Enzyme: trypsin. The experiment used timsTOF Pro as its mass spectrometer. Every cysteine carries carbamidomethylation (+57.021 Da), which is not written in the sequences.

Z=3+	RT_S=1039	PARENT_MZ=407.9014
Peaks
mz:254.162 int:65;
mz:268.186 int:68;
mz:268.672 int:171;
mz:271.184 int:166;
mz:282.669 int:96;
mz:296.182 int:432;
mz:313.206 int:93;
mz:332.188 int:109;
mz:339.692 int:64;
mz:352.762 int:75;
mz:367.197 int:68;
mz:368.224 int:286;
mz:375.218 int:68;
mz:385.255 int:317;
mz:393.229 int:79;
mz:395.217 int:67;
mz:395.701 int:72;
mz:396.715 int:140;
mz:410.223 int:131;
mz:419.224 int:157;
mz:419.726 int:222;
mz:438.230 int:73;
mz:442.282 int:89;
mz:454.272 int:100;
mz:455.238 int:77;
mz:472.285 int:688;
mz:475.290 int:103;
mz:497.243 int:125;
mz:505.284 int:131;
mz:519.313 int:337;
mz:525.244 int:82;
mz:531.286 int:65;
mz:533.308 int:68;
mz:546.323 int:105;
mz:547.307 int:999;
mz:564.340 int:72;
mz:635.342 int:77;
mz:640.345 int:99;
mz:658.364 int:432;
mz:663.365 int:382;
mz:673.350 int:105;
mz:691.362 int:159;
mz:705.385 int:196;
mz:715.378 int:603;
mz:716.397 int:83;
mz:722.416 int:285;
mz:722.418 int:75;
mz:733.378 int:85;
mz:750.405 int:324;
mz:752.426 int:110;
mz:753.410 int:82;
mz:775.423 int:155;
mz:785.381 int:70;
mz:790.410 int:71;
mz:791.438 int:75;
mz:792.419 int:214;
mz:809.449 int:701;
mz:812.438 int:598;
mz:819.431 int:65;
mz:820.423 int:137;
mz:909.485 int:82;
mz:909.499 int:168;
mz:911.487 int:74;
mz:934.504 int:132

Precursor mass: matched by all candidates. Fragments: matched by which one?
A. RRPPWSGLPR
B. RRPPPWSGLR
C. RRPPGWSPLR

C - RRPPGWSPLR. Matching the b and y ions to the spectrum gives 9 for A, 7 for B and 14 for C.

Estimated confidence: 0.99
Matched peaks:
  254.162 b(4)++
  282.669 b(5)++
  296.182 b(2)-NH3
  313.206 b(2)
  367.197 b(6)-NH3++
  368.224 y(3)-NH3
  385.255 y(3)
  393.229 b(3)-NH3
  410.223 b(7)-H2O++
  419.224 b(7)++
  454.272 y(4)-H2O
  472.285 y(4)
  525.244 int PPGWS
  533.308 y(9)++
  546.323 b(5)-H2O
  547.307 b(5)-NH3
  564.340 b(5)
  640.345 y(5)-H2O
  658.364 y(5)
  715.378 y(6)
  722.418 a(6)
  733.378 b(6)-NH3
  750.405 b(6)
  812.438 y(7)
  819.431 b(7)-H2O
  820.423 b(7)-NH3
  909.499 y(8)
  934.504 b(8)